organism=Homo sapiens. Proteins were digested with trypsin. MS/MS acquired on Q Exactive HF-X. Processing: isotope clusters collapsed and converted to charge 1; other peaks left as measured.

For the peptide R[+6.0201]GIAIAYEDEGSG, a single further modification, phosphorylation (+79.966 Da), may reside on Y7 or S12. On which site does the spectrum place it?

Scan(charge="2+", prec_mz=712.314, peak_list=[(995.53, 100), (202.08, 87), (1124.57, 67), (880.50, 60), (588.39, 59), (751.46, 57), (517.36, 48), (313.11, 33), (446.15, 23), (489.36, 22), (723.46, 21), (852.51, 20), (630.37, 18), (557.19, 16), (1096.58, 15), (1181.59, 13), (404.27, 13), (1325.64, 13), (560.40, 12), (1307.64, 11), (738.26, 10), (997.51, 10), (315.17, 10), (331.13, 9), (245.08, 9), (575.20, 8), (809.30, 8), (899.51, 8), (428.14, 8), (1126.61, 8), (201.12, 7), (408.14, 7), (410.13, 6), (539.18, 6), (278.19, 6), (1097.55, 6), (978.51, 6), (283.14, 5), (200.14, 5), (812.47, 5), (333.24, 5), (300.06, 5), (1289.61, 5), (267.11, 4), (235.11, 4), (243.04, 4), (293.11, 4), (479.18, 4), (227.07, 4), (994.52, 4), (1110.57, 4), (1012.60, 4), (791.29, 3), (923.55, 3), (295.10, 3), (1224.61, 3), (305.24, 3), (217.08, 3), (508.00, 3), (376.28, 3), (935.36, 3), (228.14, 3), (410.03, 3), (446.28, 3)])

The modification resides on S12; written in full, R[+6.0201]GIAIAYEDEGS[+79.9663]G. S12, not Y7, is consistent with b8 at 880.50, b9 at 995.53 and b10 at 1124.57.

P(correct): 99%
Annotated peaks: 995.53 -> b9 | 202.08 -> y3-H3PO4 | 1124.57 -> b10 | 880.50 -> b8 | 588.39 -> b6 | 751.46 -> b7 | 517.36 -> b5 | 446.15 -> y5-H3PO4 | 489.36 -> a5 | 723.46 -> a7 | 852.51 -> a8 | 1096.58 -> a10 | 1181.59 -> b11 | 404.27 -> b4 | 560.40 -> a6 | 738.26 -> y7-H3PO4 | 331.13 -> y4-H3PO4 | 245.08 -> ED internal | 575.20 -> y6-H3PO4 | 809.30 -> y8-H3PO4 | 408.14 -> YED internal | 978.51 -> b9-NH3 | 333.24 -> b3 | 300.06 -> y3 | 235.11 -> AY internal | 243.04 -> y2 | 293.11 -> YE internal | 479.18 -> AYED internal | 227.07 -> ED-H2O internal | 305.24 -> a3 | 217.08 -> ED-CO internal | 376.28 -> a4